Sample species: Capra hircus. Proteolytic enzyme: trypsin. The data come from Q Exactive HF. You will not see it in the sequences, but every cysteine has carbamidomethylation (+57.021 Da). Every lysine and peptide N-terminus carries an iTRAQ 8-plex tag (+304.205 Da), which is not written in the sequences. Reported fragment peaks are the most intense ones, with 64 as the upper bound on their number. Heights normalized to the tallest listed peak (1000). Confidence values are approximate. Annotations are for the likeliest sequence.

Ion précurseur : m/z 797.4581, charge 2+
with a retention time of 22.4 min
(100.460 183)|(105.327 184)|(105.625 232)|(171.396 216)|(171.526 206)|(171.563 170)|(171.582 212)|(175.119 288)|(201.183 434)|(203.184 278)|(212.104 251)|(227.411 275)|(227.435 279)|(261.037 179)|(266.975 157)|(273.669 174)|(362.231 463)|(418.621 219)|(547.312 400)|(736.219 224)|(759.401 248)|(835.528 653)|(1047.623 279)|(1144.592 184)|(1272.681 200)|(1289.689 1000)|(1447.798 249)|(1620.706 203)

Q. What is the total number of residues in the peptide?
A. Length: 9 residues.

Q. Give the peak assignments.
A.
y1 175.119
y4 835.528
y6 1047.623
b1 362.231
b3 547.312
b5 759.401

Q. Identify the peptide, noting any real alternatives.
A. GANPDLKDR, highly likely, 95%

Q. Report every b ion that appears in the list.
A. b1, b3 and b5.

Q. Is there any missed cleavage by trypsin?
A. 1, namely after K7.

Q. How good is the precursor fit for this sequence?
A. With a calculated m/z of 797.4621, the error comes to -5.0 ppm.